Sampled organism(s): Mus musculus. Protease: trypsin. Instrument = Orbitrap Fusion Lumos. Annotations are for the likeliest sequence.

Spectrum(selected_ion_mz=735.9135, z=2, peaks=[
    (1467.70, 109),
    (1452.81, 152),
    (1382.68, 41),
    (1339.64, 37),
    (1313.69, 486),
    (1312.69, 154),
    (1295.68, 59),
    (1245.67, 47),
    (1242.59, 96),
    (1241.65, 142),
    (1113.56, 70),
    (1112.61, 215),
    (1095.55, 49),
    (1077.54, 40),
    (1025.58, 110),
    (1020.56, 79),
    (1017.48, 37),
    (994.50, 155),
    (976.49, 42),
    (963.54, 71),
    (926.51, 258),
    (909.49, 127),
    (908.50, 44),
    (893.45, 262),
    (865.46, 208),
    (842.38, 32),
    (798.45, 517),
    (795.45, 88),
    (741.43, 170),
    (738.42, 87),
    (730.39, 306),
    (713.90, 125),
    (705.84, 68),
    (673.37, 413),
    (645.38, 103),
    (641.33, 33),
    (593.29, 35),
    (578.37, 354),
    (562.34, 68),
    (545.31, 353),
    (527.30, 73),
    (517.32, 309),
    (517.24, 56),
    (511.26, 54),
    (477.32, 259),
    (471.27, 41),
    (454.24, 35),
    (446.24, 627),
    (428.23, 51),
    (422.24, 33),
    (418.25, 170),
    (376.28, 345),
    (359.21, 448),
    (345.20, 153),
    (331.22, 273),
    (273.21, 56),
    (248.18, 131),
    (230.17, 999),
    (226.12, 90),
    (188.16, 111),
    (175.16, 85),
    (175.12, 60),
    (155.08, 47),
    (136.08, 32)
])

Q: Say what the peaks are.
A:
376.28  y1 +K(tmt)
477.32  y2 +T
578.37  y3 +T
741.43  y4 +Y
798.45  y5 +G
926.51  y6 +Q
1025.58  y7 +V
1112.61  y8 +S
359.21  b1 +(tmt)-E
446.24  b2 +S
545.31  b3 +V
673.37  b4 +Q
730.39  b5 +G
893.45  b6 +Y
994.50  b7 +T
1095.55  b8 +T
908.50  y6-H2O
909.49  y6-NH3
428.23  b2-H2O
527.30  b3-H2O
976.49  b7-H2O
1077.54  b8-H2O
331.22  a1
418.25  a2
517.32  a3
645.38  a4
865.46  a6
136.08  imm. Y
230.17  tag ion

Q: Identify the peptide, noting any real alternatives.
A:
1. (tmt)-ESVQGYTTK(tmt) (firm, 99%)